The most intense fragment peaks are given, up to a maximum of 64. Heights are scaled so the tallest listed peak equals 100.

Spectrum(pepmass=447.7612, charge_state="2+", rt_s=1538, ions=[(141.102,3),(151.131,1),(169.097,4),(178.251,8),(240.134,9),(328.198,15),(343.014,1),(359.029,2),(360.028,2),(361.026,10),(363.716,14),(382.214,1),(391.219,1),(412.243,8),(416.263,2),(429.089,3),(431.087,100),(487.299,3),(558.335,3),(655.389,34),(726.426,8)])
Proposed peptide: APAPAAQRL
Assignment confidence: very high, 99%
Other contenders: n/a
Mods: none
Calculated mass: 893.5083 Da
Backbone bonds with an ion: 7 of 8
From protein: Protein phosphatase EYA3 (EYA3, Q99504)
Protein's organism: Homo sapiens
Residues whose order the peaks leave open: Q7-R8
Peak assignments:
ion	m/z
y6+	655.39
y6++	328.20
y7++	363.72
b3+	240.13
y7+	726.43
y8++	412.24
b2+	169.10
y5+	558.34
a2+	141.10
y4+	487.30
y3+	416.26
b8++	382.21

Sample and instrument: The sample analysed here came from Homo sapiens. The sample: strain: JY cell line. The spectra come from peptides that were not subjected to protease digestion. For these spectra the fragmentation method was CID.